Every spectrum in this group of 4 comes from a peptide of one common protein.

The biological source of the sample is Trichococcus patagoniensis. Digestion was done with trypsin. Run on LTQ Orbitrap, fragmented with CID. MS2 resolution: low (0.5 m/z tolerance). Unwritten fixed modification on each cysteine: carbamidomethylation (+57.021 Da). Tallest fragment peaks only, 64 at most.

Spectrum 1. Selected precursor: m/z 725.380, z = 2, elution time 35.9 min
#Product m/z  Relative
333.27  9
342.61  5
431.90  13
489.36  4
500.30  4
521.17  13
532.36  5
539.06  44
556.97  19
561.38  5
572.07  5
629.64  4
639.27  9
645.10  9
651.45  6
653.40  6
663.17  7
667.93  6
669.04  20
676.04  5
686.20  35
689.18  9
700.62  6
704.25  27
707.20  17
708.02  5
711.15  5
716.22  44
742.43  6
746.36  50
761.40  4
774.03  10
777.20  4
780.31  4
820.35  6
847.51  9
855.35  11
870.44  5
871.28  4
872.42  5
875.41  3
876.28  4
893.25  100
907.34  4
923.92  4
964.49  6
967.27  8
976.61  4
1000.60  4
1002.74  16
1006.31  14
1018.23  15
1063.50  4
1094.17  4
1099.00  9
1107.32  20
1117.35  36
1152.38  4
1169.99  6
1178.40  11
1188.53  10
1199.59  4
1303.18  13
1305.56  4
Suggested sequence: ATVATIFGQEVADK (confidence 99%)
Fragment ions:
333.27,y3
431.90,y4
689.18,y6
746.36,y7
893.25,y8
1006.31,y9
1107.32,y10
1178.40,y11
639.27,y12^2
556.97,b6
704.25,b7
761.40,b8
1018.23,b10
1117.35,b11
1188.53,b12
876.28,y8-NH3
539.06,b6-H2O
686.20,b7-H2O
716.22,p-H2O^2

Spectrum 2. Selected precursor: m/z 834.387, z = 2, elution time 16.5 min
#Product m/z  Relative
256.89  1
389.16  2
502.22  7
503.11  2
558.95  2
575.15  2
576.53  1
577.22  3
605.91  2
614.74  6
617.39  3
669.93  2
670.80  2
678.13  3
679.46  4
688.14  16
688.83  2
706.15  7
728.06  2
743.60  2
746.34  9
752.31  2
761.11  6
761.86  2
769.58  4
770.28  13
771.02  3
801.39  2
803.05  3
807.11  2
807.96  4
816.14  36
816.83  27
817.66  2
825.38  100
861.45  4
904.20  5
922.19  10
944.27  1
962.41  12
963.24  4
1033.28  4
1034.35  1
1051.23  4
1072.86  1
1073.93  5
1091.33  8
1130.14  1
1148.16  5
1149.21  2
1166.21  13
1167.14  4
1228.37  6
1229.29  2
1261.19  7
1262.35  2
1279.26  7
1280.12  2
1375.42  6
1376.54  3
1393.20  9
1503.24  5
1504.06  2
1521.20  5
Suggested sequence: EYFHETDEDINKK (confidence 99%)
Fragment ions:
502.22,y4
617.39,y5
746.34,y6
962.41,y8
1091.33,y9
1228.37,y10
614.74,y10^2
770.28,y12^2
577.22,b4
706.15,b5
807.11,b6
922.19,b7
1051.23,b8
1166.21,b9
1279.26,b10
1393.20,b11
904.20,b7-H2O
1033.28,b8-H2O
1148.16,b9-H2O
1261.19,b10-H2O
678.13,a5
688.14,b5-H2O or y11^2
825.38,p-H2O^2
503.11,y4 isotope
963.24,y8 isotope
1034.35,b8-H2O isotope
1149.21,b9-H2O isotope
1167.14,b9 isotope
1229.29,y10 isotope
1262.35,b10-H2O isotope
1280.12,b10 isotope

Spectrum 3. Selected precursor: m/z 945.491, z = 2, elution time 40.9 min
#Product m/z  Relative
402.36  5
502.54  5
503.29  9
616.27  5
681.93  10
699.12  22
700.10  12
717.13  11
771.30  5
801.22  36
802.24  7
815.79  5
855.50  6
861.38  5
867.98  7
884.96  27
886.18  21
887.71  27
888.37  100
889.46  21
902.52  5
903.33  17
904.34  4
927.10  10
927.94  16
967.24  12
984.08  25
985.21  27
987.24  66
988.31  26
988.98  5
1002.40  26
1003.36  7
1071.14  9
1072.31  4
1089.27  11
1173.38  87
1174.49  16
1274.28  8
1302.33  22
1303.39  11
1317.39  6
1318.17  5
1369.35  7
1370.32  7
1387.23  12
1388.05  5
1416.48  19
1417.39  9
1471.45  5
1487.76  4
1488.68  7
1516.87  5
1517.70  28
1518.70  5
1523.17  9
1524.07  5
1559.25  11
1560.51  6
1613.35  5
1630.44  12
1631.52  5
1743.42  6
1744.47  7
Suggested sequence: ESGVTNEWVSGQITAALK (confidence 99%)
Fragment ions:
503.29,y5
616.27,y6
801.22,y8
888.37,y9
987.24,y10
1173.38,y11
1302.33,y12
1416.48,y13
1517.70,y14
717.13,b7
903.33,b8
1002.40,b9
1089.27,b10
1274.28,b12
1387.23,b13
1488.68,b14
1559.25,b15
1630.44,b16
699.12,b7-H2O
884.96,b8-H2O
984.08,b9-H2O
985.21,b9-NH3
1071.14,b10-H2O
1369.35,b13-H2O
1370.32,b13-NH3
1471.45,b14-NH3
802.24,y8 isotope
889.46,y9 isotope
904.34,b8 isotope
988.31,y10 isotope
1003.36,b9 isotope
1174.49,y11 isotope
1303.39,y12 isotope
1388.05,b13 isotope
1417.39,y13 isotope
1518.70,y14 isotope
1631.52,b16 isotope

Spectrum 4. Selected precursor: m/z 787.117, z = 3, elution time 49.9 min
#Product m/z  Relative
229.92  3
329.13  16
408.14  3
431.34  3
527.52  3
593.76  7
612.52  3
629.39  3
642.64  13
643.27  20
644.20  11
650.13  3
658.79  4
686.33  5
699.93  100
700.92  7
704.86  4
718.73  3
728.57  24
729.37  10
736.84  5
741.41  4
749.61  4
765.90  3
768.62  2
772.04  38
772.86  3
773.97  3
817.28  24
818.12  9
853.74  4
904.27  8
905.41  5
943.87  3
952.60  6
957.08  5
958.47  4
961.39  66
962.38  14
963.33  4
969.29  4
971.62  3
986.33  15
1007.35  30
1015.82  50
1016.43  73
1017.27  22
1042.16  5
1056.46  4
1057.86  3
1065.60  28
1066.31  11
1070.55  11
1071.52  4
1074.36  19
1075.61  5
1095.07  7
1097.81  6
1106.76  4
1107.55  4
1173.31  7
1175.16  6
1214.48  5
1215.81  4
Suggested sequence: TKVPAFDKVEAVIGSPALFLEK (confidence 99%)
Fragment ions:
817.28,y7
904.27,y8
961.39,y9
1074.36,y10
736.84,y14^2
1016.43,y19^2
1065.60,y20^2
229.92,b2
329.13,b3
986.33,b9
593.76,b11^2
643.27,b12^2
699.93,b13^2
728.57,b14^2
772.04,b15^2
408.14,b4-H2O
1007.35,y19-H2O^2 or y19-NH3^2
818.12,y7 isotope
905.41,y8 isotope
962.38,y9 isotope

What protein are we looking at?
Triosephosphate isomerase (tpiA, A0A2T5IN60).

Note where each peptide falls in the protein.
TKVPAFDKVEAVIGSPALFLEK (28-49), EYFHETDEDINKK (100-112), ESGVTNEWVSGQITAALK (135-152), ATVATIFGQEVADK (192-205).

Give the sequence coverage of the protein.
67 of 251 amino acid residues (27%).